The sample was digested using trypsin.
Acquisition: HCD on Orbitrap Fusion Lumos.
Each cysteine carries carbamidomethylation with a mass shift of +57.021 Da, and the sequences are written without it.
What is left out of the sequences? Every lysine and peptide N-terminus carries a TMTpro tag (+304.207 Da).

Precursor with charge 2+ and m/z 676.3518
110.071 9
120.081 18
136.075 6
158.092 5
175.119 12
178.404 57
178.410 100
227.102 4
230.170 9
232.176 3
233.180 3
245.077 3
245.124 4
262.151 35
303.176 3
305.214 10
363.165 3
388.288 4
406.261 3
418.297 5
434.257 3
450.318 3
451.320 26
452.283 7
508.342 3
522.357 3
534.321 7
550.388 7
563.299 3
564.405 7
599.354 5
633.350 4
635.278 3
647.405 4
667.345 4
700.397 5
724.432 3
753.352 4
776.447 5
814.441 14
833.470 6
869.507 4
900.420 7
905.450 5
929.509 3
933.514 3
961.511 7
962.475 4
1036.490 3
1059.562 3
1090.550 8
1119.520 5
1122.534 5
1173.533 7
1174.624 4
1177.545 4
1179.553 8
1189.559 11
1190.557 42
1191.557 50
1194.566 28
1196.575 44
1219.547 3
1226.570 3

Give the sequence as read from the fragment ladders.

Precursor m/z 676.3518, charge 2+, neutral mass 1350.689 Da.

The y ions, taken from the C-terminus, build up from water plus a proton (19.018):
y1 175.119: +156.101 = R
y2 262.151: +87.032 = S
y? 753.352: +491.201 = a gap that this step does not resolve
y? 900.420: +147.068 = F
The last y ion falls 451.28 short of MH+, which corresponds to F with the terminal +304.21

With a proton (1.007) as the starting point, the b ladder from the N-terminus reads:
b1 452.283: +451.276 = F with the terminal +304.21
b2 599.354: +147.071 = F
b3 700.397: +101.043 = T
b4 814.441: +114.044 = N
b5 961.511: +147.070 = F
b6 1090.550: +129.039 = E
Step from the last b ion to MH+ less water: 243.14 = maybe R + S; order not shown

Spectrum assigned to FFTNFESR (calc. 1350.689 Da).

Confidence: 99%
Annotation: 175.119 y1 | 262.151 y2 | 753.352 y6 | 900.420 y7 | 452.283 b1 | 599.354 b2 | 700.397 b3 | 814.441 b4 | 961.511 b5 | 1090.550 b6 | 158.092 y1-NH3 | 245.124 y2-NH3 | 635.278 y5-NH3 | 933.514 a5 | 667.345 prec-H2O^2 | 363.165 int FTN | 120.081 F immonium | 305.214 whole tag